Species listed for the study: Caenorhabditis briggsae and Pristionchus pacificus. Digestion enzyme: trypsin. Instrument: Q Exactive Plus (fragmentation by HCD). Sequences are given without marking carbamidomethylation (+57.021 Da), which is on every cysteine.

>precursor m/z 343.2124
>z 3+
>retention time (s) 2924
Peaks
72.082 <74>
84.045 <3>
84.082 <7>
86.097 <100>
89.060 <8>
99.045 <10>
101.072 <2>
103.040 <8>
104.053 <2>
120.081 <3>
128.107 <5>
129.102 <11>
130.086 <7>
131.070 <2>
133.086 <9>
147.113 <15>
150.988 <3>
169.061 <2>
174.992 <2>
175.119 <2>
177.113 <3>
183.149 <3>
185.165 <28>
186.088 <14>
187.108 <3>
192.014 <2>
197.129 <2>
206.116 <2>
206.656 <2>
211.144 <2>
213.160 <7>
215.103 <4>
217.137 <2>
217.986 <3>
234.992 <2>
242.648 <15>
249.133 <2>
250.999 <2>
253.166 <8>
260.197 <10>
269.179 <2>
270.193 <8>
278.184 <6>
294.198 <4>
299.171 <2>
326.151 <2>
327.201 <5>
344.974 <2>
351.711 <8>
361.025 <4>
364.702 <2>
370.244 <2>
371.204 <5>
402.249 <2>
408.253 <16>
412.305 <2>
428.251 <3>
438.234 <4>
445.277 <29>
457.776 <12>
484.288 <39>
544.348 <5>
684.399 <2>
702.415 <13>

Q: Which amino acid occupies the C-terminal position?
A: Lysine, K.

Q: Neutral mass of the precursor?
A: By the relation M = (m/z − 1.00728) × 3, M is 1026.615 Da.

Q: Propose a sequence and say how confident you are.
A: IRVDVGQIK
Reliability: confident

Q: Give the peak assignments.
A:
  86.097 immonium L/I
  72.082 immonium V
  484.288 b4
  445.277 y4
  147.113 y1
  242.648 b4++
  186.088 internal GQ
  457.776 y8++
  129.102 y1-H2O
  260.197 y2
  270.193 b2
  253.166 b2-NH3
  84.082 immonium K-NH3
  130.086 y1-NH3
  371.204 internal RVD
  544.348 y5
  215.103 internal VD
  84.045 immonium Q-NH3
  187.108 internal VD-CO
  428.251 y4-NH3
  101.072 immonium Q
  299.171 internal GQI
  370.244 y3-H2O

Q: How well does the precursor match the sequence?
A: Since the calculated m/z is 343.2135, the error works out to -3.1 ppm.

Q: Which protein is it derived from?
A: 26S proteasome non-ATPase regulatory subunit 13 (WBGene00112274, A0A2A6B9J5, Pristionchus pacificus), residues 118 to 126.

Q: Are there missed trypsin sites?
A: Yes, 1: after R2.

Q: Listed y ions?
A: y1, y2, y4, y5 and y8.